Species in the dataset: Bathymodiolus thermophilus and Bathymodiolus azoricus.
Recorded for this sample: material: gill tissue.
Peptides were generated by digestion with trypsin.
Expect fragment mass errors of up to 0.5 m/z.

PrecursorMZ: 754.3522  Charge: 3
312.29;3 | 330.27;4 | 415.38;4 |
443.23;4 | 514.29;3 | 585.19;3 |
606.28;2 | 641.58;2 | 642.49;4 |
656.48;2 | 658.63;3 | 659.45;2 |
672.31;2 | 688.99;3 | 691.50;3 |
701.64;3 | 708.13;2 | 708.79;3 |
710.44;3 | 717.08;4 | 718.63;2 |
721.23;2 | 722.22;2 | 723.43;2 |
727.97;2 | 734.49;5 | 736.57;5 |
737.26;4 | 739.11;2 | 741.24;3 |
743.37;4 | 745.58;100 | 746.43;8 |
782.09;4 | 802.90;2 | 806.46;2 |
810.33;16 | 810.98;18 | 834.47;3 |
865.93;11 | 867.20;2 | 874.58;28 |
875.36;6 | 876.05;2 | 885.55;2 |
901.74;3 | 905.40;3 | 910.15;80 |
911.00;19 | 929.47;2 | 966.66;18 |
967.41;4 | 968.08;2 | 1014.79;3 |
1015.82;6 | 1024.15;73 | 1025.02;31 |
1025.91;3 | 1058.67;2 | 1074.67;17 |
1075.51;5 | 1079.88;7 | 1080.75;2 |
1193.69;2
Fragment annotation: 672.31 y6; 782.09 y14^2+; 810.33 y15^2+ +G; 874.58 y16^2+ +Q; 910.15 y17^2+ +A; 966.66 y18^2+ +I; 1024.15 y19^2+ +D; 1074.67 y20^2+ +T; 330.27 b3 +ITD; 514.29 b5 +IA; 642.49 b6 +Q; 688.99 b13^2+; 745.58 b14^2+ +N
Sequence: ITDIAQGFVMNGENVEDHSGK
Confidence: very high, 99%
Formula: C95H149N27O35S | Matched intensity: 61% | Neutral mass: 2260.035 Da | Order not fixed by the main ion series: F8-E13, E16-K21